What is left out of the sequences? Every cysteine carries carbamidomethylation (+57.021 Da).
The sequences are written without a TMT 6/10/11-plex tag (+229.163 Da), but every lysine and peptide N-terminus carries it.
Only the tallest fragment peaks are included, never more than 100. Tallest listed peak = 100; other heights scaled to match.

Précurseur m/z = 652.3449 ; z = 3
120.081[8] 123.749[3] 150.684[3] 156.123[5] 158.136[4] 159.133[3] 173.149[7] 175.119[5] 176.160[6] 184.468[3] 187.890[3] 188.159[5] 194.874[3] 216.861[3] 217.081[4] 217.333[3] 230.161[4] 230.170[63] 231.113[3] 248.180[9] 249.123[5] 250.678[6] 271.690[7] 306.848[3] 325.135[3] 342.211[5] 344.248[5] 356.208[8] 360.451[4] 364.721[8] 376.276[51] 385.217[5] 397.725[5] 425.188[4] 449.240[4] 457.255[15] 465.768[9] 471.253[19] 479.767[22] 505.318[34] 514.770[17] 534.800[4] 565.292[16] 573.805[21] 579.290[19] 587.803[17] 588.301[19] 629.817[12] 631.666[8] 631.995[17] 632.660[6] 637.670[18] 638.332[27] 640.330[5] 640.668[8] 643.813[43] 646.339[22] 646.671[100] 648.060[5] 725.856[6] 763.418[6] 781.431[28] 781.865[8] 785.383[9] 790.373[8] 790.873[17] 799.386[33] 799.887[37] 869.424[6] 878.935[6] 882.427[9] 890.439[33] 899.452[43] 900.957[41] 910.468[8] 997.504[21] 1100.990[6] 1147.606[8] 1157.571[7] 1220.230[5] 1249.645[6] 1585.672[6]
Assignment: RRGETESEEFEK - firm, 99%
PTMs: only the fixed ones
Measured neutral mass: 1954.013 Da
Residues whose order the peaks leave open: G3-E4, T5-E6, E9-F10
Marked peaks: y1 at 376.276, y2 at 505.318, y4 at 781.431, y5 at 910.468, y6 at 997.504, y11++ at 785.383, b2++ at 271.690, b4++ at 364.721, b6++ at 479.767, b8++ at 587.803, b10++ at 725.856, b11++ at 790.373, y4-H2O at 763.418, b4-NH3++ at 356.208, b6-NH3++ at 471.253, b7-NH3++ at 514.770, b8-NH3 at 1157.571, b8-NH3++ at 579.290, b9-NH3++ at 643.813, b11-NH3++ at 781.865, parent-H2O+++ at 646.339, parent-NH3+++ at 646.671, internal-ES at 217.081, imm(F) at 120.081, tag ion at 230.170, b8++ 13C at 588.301

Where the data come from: In terms of species, the sample is from Homo sapiens. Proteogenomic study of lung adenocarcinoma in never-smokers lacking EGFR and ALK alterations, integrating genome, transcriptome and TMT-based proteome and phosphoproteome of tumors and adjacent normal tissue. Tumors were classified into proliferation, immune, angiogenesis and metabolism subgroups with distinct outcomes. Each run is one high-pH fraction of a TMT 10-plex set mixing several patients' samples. Recorded for this sample: material: lung tissue; clinical group: never-smoker lung adenocarcinoma without EGFR or ALK alteration; extract: tryptic peptides, high-pH reversed-phase fraction, global proteome; fraction: 13. Digestion enzyme: trypsin. Instrument: Q Exactive, HCD.